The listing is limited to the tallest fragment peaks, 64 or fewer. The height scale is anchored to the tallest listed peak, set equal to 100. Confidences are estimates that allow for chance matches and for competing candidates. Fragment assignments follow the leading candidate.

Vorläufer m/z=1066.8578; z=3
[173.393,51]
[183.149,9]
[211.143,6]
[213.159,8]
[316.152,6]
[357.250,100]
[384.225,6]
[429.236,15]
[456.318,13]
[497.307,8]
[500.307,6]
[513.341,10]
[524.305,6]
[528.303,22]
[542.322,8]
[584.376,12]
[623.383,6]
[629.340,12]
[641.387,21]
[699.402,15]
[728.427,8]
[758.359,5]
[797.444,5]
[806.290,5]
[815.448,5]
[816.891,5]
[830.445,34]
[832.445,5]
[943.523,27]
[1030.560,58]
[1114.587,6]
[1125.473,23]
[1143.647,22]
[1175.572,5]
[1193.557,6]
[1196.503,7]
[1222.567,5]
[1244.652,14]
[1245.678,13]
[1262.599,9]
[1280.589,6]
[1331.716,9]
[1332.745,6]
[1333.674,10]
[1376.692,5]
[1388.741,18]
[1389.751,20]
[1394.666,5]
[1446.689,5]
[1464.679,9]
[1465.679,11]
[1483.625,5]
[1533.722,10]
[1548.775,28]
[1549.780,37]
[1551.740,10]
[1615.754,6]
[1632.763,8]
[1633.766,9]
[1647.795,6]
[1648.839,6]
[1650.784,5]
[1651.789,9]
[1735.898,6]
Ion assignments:
m/z 357.250: y3 +PIK
m/z 456.318: y4 +V
m/z 513.341: y5 +G
m/z 584.376: y6 +A
m/z 699.402: y7 +D
m/z 830.445: y8 +M
m/z 943.523: y9 +L
m/z 1030.560: y10 +S
m/z 1143.647: y11 +L
m/z 1331.716: y13 +ST
m/z 1388.741: y14 +G
m/z 1548.775: y15 +C[Carbamidomethyl]
m/z 213.159: b2 +LV
m/z 429.236: b4 +SE
m/z 528.303: b5 +V
m/z 641.387: b6 +L
m/z 728.427: b7 +S
m/z 815.448: b8 +S
m/z 1175.572: b12
m/z 1262.599: b13 +S
m/z 1464.679: b15 +MA
m/z 1551.740: b16 +S
m/z 1650.784: b17 +V
m/z 623.383: b6-H2O
m/z 797.444: b8-H2O
m/z 1446.689: b15-H2O
m/z 1533.722: b16-H2O
m/z 1632.763: b17-H2O
m/z 1633.766: b17-NH3
m/z 500.307: a5
m/z 183.149: internal-PI-CO
m/z 211.143: internal-PI
m/z 316.152: internal-VSE
m/z 1389.751: y14+i
m/z 1465.679: b15+i
m/z 1549.780: y15+i
m/z 1651.789: b17+i
Assignment: LVSEVLSSN[Deamidated]GSTSMASVC[Carbamidomethyl]GSTLSLMDAGVPIK
Probability: 90%
Mods: deamidation on N9 and carbamidomethylation on C18; Elemental formula: C133H228N34O50S3; Theoretical neutral mass: 3197.5506 Da; Precursor mass error: +0.3 ppm; Share of listed intensity explained: 71%; Cleavages seen: 22 of 31; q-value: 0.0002; Species: Ferrimicrobium acidiphilum; Neutral mass: 3197.552 Da; Residues the ladder does not order: L1-V2, S3-E4, N9-T12, M14-A15, S20-T21, P30-K32

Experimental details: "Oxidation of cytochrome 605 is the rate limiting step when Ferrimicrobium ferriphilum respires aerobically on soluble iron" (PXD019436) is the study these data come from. The material is from Ferrimicrobium acidiphilum DSM 19497. Sample conditions: run type: fraction series; strain: DSM 19497; material: cells; fraction: basic reverse phase fraction 02. The peptides result from digestion with trypsin. Spectra were recorded on Orbitrap Fusion using HCD fragmentation.